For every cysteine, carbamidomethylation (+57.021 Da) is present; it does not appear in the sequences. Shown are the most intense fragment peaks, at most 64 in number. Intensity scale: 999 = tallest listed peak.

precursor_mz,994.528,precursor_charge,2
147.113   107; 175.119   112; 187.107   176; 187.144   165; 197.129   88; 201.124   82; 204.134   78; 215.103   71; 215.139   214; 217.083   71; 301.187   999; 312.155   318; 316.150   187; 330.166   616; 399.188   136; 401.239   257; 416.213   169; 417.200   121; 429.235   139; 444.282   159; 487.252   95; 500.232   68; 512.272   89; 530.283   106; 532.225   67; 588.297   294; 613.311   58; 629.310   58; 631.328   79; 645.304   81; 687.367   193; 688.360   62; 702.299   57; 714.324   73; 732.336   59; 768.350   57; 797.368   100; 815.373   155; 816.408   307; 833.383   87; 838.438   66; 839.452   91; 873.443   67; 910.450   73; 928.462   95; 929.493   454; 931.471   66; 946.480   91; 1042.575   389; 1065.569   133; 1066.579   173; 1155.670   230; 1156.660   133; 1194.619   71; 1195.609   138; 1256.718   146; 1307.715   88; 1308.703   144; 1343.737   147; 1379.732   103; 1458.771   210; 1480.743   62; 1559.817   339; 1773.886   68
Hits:
1. ITDVTDSTLILEVTADPGK (confidence 0.99)
PTMs: none
Backbone bonds with an ion: 17 of 18
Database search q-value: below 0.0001
Organism: Ectocarpus siliculosus
Measured neutral mass: 1987.041 Da
Ion assignments:
147.113   107 y1; 175.119   112 ?; 187.107   176 y2-NH3; 187.144   165 a2; 197.129   88 b2-H2O; 201.124   82 int(VT); 204.134   78 y2; 215.103   71 int(DV); 215.139   214 b2; 217.083   71 int(TD); 301.187   999 y3; 312.155   318 b3-H2O; 316.150   187 int(TDV); 330.166   616 b3; 399.188   136 y4-NH3; 401.239   257 a4; 416.213   169 y4; 417.200   121 int(TDVT); 429.235   139 b4; 444.282   159 ?; 487.252   95 y5; 500.232   68 ?; 512.272   89 b5-H2O; 530.283   106 b5; 532.225   67 ?; 588.297   294 y6; 613.311   58 ?; 629.310   58 ?; 631.328   79 ?; 645.304   81 b6; 687.367   193 y7; 688.360   62 ?; 702.299   57 ?; 714.324   73 b7-H2O; 732.336   59 b7; 768.350   57 ?; 797.368   100 ?; 815.373   155 b8-H2O; 816.408   307 y8; 833.383   87 b8; 838.438   66 ?; 839.452   91 ?; 873.443   67 ?; 910.450   73 ?; 928.462   95 b9-H2O; 929.493   454 y9; 931.471   66 ?; 946.480   91 b9; 1042.575   389 y10; 1065.569   133 ?; 1066.579   173 ?; 1155.670   230 y11; 1156.660   133 ?; 1194.619   71 ?; 1195.609   138 ?; 1256.718   146 y12; 1307.715   88 ?; 1308.703   144 ?; 1343.737   147 y13; 1379.732   103 ?; 1458.771   210 y14; 1480.743   62 ?; 1559.817   339 y15; 1773.886   68 y17

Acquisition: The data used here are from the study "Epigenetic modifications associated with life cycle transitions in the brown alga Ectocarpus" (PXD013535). Origin (species): Ectocarpus siliculosus. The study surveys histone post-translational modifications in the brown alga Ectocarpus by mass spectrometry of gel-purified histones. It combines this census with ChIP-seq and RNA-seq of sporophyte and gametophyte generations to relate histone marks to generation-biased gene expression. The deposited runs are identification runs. The sample: strain: Ec32; material: histones from isolated nuclei; extract: acid-extracted histones, SDS-PAGE gel band, protease digest. Protein cleavage by trypsin. Spectra were recorded on Q Exactive HF-X using HCD fragmentation.